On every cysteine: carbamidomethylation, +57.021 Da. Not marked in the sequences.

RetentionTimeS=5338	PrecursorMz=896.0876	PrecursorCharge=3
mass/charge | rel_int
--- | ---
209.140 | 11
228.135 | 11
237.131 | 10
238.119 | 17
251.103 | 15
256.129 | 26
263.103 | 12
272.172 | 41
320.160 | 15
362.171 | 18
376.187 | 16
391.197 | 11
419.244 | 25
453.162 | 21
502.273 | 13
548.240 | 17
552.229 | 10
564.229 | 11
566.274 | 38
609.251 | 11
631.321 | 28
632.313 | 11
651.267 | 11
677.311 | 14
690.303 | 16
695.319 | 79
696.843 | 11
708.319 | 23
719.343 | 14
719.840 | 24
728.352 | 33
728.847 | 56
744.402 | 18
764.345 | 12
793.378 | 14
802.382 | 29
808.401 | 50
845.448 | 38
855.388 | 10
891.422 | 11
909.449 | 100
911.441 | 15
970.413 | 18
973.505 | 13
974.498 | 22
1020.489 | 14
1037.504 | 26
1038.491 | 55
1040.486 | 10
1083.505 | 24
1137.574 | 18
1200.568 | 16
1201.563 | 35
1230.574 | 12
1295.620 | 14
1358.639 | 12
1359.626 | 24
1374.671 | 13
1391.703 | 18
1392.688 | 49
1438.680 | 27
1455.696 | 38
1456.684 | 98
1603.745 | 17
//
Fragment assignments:
- y2, 272.172
- y3, 419.244
- y4, 566.274
- y5, 695.319
- y6, 808.401
- y7, 909.449
- y8, 1038.491
- y9, 1201.563
- y11, 1359.626
- y12, 1456.684
- y12^2, 728.847
- y13, 1603.745
- y13^2, 802.382
- b3, 320.160
- b6, 609.251
- b7, 708.319
- b8, 855.388
- b9, 970.413
- b10, 1083.505
- b11, 1230.574
- y5-CH4SO, 631.321
- y5-H2O, 677.311
- y6-CH4SO, 744.402
- y7-CH4SO, 845.448
- y8-CH4SO, 974.498
- y8-H2O, 1020.489
- y11-CH4SO, 1295.620
- y12-H2O, 1438.680
- y12-CH4SO^2, 696.843
- y12-H2O^2, 719.840
- y13-H2O^2, 793.378
- b7-H2O, 690.303
- internal PGT-H2O, 238.119
- internal YS, 251.103
- internal PGT, 256.129
- internal FD, 263.103
- internal DVF, 362.171
- internal FDI, 376.187
- internal YSSD, 453.162
Candidates, best first:
* GVYSSDVFDIFPGTYQ(+0.98)TLEM(+15.99)FPR [strong]
* GVYSSDVFDIFPGTYQTLEM(+15.99)FPR with an M+1 precursor [very weak]
Precursor error: +3.8 ppm; Bond coverage: 16 of 22; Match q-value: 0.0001; Protein match: Ceruloplasmin (CP, P00450); Protein positions: 1009-1031; Measured neutral mass: 2685.241 Da

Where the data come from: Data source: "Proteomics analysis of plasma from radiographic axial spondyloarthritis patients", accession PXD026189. Sample species: Homo sapiens. Recorded for this sample: material: depleted plasma; time: baseline; treatment: none (pre-treatment); clinical group: axial spondyloarthritis, responder. Protease: trypsin. Instrument: Q Exactive HF.